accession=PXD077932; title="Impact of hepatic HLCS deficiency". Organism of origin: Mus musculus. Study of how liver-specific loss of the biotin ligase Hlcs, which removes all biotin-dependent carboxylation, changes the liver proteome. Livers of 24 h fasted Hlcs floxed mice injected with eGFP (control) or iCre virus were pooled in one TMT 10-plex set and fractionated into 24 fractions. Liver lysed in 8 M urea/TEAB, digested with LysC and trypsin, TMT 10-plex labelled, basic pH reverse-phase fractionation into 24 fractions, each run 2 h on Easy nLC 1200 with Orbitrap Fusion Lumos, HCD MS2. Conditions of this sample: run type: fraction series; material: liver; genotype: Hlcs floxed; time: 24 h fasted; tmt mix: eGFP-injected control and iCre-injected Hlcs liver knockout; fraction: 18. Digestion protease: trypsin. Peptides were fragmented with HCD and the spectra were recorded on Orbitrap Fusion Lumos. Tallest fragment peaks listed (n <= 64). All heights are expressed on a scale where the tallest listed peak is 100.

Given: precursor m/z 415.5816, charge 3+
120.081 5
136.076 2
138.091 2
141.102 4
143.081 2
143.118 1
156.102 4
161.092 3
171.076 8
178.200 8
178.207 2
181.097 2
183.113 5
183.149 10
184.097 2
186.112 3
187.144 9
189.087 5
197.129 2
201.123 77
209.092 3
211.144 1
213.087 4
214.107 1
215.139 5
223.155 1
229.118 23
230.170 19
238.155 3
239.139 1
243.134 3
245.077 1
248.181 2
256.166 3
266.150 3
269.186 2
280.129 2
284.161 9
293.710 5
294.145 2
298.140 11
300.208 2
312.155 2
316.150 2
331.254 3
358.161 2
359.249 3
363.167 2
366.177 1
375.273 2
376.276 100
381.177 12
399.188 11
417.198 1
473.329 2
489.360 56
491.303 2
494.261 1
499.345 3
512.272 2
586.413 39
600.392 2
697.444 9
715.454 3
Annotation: 376.276 is y1, 489.360 is y2, 586.413 is y3, 293.710 is y3^2, 715.454 is y4, 229.118 is b2, 316.150 is b3, 417.198 is b4, 359.249 is y1-17, 697.444 is y4-18, 298.140 is b3-18, 399.188 is b4-18, 512.272 is b5-18, 201.123 is a2, 161.092 is internal-ST-28, 171.076 is internal-ST-18, 183.149 is internal-PL-28, 187.144 is internal-TI-28, 189.087 is internal-ST, 197.129 is internal-TI-18, 211.144 is internal-PL, 215.139 is internal-TI, 243.134 is internal-IE, 230.170 is whole tag
Best candidate: DLSTIEPLK(tmt)
Posterior probability: 50%
Close rivals: DISTLEPLK(tmt), 50%
Mass alone cannot separate the I and L versions.
Precursor neutral mass: 1243.723 Da